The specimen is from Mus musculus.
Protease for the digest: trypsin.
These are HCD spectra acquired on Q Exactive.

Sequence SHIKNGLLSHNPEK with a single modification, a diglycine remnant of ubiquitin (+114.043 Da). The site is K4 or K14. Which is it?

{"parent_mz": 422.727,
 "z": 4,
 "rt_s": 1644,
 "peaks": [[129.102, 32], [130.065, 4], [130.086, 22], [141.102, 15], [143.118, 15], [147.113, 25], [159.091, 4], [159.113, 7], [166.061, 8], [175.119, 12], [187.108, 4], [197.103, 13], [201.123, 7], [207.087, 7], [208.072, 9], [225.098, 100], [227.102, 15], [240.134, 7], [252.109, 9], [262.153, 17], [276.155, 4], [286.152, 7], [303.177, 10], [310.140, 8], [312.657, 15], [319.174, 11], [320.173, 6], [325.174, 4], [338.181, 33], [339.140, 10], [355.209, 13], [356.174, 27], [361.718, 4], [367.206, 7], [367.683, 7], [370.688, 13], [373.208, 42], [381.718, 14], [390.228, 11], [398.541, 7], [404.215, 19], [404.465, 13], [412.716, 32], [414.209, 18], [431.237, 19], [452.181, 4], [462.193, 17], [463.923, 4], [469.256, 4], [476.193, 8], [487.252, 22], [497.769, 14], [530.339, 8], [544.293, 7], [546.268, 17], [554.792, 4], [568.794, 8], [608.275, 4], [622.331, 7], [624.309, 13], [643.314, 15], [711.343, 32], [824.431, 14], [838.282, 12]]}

Looking at y3 at 373.208, y7^2+ at 412.716 and y6 at 711.343, the match is with K4, not with K14. The modified residue is K4: SHIK[GG]NGLLSHNPEK.

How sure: 99%
Explained peaks: b2 at 225.098, y3 at 373.208, b3 at 338.181, y6 at 711.343, y1-H2O at 129.102, y7^2+ at 412.716, y6^2+ at 356.174, y1 at 147.113, y1-NH3 at 130.086, y4 at 487.252, internal K[GG]NG at 414.209, y5^2+ at 312.657, internal PE at 227.102, y9^2+ at 497.769, y7 at 824.431, y5 at 624.309, a2 at 197.103, internal SHN at 339.140, internal HN at 252.109, b6-NH3^2+ at 367.683, internal LS at 201.123, b2-H2O at 207.087, b3-H2O at 320.173, y3^2+ at 187.108, y10^2+ at 554.792, y8^2+ at 469.256, y2 at 276.155